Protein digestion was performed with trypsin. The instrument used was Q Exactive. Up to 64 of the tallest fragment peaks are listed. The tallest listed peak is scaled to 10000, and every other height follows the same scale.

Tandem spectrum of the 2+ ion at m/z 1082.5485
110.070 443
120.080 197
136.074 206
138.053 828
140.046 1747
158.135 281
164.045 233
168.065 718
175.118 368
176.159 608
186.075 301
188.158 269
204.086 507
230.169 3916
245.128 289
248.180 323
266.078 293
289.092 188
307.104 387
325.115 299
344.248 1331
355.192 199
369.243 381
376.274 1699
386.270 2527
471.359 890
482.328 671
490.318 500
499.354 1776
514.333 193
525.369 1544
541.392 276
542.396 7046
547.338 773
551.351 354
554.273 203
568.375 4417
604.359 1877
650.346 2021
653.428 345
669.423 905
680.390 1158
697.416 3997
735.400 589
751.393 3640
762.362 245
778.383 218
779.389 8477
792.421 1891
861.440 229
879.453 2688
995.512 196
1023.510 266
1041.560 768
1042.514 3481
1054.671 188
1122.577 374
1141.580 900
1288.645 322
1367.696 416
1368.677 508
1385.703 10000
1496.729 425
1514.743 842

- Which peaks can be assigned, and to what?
  376.274 y1, 490.318 y2, 547.338 y3, 604.359 y4, 735.400 y5, 792.421 y6, 879.453 y7, 1042.514 y8, 1141.580 y9, 1288.645 y10, 1385.703 y11, 1514.743 y12, 386.270 b1, 499.354 b2, 650.346 b3, 779.389 b4, 1023.510 b6, 1122.577 b7, 861.440 y7-H2O, 1367.696 y11-H2O, 1368.677 y11-NH3, 1496.729 y12-H2O, 482.328 b2-NH3, 762.362 b4-NH3, 471.359 a2, 751.393 a4, 995.512 a6, 245.128 int. PF, 120.080 immonium F, 136.074 immonium Y, 230.169 tag ion

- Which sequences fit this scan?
  * [TMT6plex]-RLC[Trioxidation]EPFVYSGMGGNK[TMT6plex], 90%